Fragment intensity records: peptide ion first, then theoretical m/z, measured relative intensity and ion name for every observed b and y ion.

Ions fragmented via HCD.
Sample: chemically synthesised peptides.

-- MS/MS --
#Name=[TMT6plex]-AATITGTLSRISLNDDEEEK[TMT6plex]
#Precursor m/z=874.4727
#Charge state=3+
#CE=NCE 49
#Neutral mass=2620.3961
(253.163 2.0) y2²⁺
(301.207 100.0) b1
(372.244 85.0) b2
(376.276 48.0) y1
(473.292 98.0) b3
(505.318 15.0) y2
(586.376 42.0) b4
(634.361 7.0) y3
(687.424 24.0) b5
(744.445 26.0) b6
(763.404 10.0) y4
(845.493 18.0) b7
(878.430 4.0) y5
(958.577 3.0) b8
(1045.609 3.0) b9

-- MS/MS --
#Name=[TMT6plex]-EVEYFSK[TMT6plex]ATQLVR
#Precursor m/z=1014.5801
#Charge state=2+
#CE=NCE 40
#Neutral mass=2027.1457
(175.119 46.0) y1
(274.187 7.0) y2
(359.213 100.0) b1
(387.271 8.0) y3
(458.281 36.0) b2
(515.330 10.0) y4
(522.840 2.0) y7²⁺
(566.356 3.0) y8²⁺
(587.324 63.0) b3
(616.378 9.0) y5
(639.890 3.0) y9²⁺
(671.376 11.0) b7²⁺
(687.415 14.0) y6
(706.895 9.0) b8²⁺
(721.422 7.0) y10²⁺
(750.387 32.0) b4
(757.419 11.0) b9²⁺
(785.943 4.0) y11²⁺
(821.448 25.0) b10²⁺
(835.477 9.0) y12²⁺
(877.990 15.0) b11²⁺
(897.456 18.0) b5
(927.524 10.0) b12²⁺
(1044.673 7.0) y7
(1131.705 17.0) y8
(1278.773 18.0) y9
(1341.745 6.0) b7
(1412.783 4.0) b8
(1441.836 20.0) y10
(1513.830 3.0) b9
(1570.879 14.0) y11
(1641.889 3.0) b10
(1669.948 14.0) y12
(1854.041 7.0) b12

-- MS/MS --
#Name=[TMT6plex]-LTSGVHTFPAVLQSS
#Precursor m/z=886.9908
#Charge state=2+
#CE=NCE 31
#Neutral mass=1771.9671
(343.254 17.0) b1
(444.302 12.0) b2
(463.269 36.0) b7²⁺
(536.803 42.0) b8²⁺
(585.329 16.0) b9²⁺
(588.355 8.0) b4
(620.848 63.0) b10²⁺
(670.382 100.0) b11²⁺
(687.424 17.0) b5
(701.383 26.0) y7
(726.924 34.0) b12²⁺
(790.954 24.0) b13²⁺
(824.483 17.0) b6
(834.470 24.0) b14²⁺
(925.530 16.0) b7
(1072.599 28.0) b8

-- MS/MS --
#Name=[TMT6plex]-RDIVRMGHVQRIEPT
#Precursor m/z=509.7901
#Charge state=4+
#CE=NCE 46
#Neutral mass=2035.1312
(120.066 23.1) y1
(193.639 25.3) b1²⁺
(217.118 100.0) y2
(251.153 85.7) b2²⁺
(290.522 19.8) b5³⁺
(353.209 8.8) b7³⁺
(357.229 7.7) b4²⁺
(386.271 9.9) b1
(398.896 52.7) b8³⁺
(431.919 19.8) b9³⁺
(435.280 18.7) b5²⁺
(474.605 33.0) b10³⁺
(501.298 35.2) b2
(526.638 17.6) b11³⁺
(529.311 28.6) b7²⁺
(564.333 9.9) b12³⁺
(597.840 60.4) b8²⁺
(647.374 18.7) b9²⁺
(711.404 37.4) b10²⁺
(743.405 24.2) y6
(768.427 8.8) y13²⁺
(842.473 15.4) y7